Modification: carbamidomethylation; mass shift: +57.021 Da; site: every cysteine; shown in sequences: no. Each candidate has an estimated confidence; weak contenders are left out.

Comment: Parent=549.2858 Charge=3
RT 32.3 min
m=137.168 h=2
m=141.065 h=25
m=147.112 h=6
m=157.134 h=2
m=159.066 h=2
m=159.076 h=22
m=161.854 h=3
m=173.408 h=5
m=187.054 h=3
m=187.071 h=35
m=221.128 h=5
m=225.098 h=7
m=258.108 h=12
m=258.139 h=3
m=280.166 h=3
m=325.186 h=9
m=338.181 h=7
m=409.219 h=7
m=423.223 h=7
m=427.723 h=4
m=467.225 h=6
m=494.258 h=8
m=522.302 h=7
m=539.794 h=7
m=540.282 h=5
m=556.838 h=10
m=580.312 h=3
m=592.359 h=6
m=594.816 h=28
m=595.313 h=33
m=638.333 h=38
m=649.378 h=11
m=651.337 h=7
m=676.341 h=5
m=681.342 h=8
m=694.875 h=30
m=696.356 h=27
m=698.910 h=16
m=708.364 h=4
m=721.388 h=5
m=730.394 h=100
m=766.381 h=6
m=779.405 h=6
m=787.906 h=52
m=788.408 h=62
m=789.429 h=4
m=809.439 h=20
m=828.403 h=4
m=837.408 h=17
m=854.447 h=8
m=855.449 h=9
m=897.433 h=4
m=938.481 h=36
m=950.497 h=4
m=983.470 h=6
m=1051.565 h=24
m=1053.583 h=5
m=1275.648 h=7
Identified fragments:
mz,ion
147.112,y1
423.223,y3
494.258,y4
595.313,y5
696.356,y6
809.439,y7
938.481,y8
1051.565,y9
594.816,y10++
1275.648,y11
638.333,y11++
694.875,y12++
730.394,y13++
787.906,y14++
187.071,b2
258.108,b3
708.364,b7
837.408,b8
950.497,b9
721.388,y13-H2O++
159.076,a2
225.098,SH internal
338.181,LSH internal
409.219,ALSH internal
467.225,SHIE internal
788.408,y14++ isotope
Rank 1: ADALSHIEITTAFEK
Conf.: 99%
Modifications: none
Molecular formula: C73H116N18O25
Precursor error: -0.2 ppm
Cleavages seen: 13 of 14
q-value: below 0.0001
Protein match: 3-hydroxybutyryl-CoA dehydrogenase (fadB21, A0A0D8FYK9)
Species: Ferrimicrobium acidiphilum
Measured neutral mass: 1644.836 Da
Order taken from the database: F13-E14

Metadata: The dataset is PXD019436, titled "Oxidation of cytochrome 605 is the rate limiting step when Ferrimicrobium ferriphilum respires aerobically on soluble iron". The specimen is from Ferrimicrobium acidiphilum DSM 19497. Experimental condition: strain: DSM 19497; material: cells. Protease for the digest: trypsin. Spectra were recorded on Orbitrap Fusion using HCD fragmentation.